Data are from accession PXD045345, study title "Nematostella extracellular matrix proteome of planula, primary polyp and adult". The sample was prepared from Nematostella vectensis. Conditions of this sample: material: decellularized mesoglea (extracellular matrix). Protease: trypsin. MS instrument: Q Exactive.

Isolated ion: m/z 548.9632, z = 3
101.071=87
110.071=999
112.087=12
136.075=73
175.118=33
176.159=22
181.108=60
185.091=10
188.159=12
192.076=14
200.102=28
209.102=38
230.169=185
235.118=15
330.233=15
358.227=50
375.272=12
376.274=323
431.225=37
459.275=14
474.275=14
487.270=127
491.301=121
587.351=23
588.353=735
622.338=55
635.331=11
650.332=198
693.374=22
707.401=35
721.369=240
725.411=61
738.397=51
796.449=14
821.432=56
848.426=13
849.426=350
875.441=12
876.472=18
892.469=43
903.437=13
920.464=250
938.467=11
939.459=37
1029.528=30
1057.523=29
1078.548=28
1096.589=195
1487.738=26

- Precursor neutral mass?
  A neutral mass of 1643.868 Da follows from (m/z − 1.00728) × 3.

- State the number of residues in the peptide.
  Residue count: 10.

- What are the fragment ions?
  y1 +K(tmt) = 376.274 | y2 +D = 491.301 | y3 +P = 588.353 | y4 +H = 725.411 | y5 +A = 796.449 | b1 +(tmt)-Q = 358.227 | b2 +E = 487.270 | b3 +Y = 650.332 | b4 +A = 721.369 | b5 +Q = 849.426 | b6 +A = 920.464 | b7 +H = 1057.523 | y2-NH3 = 474.275 | y4-H2O = 707.401 | b6-NH3 = 903.437 | a1 = 330.233 | a2 = 459.275 | a3 = 622.338 | a4 = 693.374 | a5 = 821.432 | a6 = 892.469 | a7 = 1029.528 | internal AH-CO = 181.108 | internal AQ = 200.102 | internal AH = 209.102 | internal HP = 235.118 | immonium Q = 101.071 | immonium H = 110.071 | immonium Y = 136.075 | tag ion = 230.169

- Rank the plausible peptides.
  - (tmt)-QEYAQAHPDK(tmt) (prob. 99%)

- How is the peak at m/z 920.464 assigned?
  The peak at m/z 920.464 comes from b6, that is, the first 6 residues (QEYAQA), charge 1+.

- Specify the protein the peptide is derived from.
  L-type lectin-like domain-containing protein (NEMVEDRAFT_v1g129670, A7SS96), residues 263 to 272.

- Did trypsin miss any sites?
  No missed sites.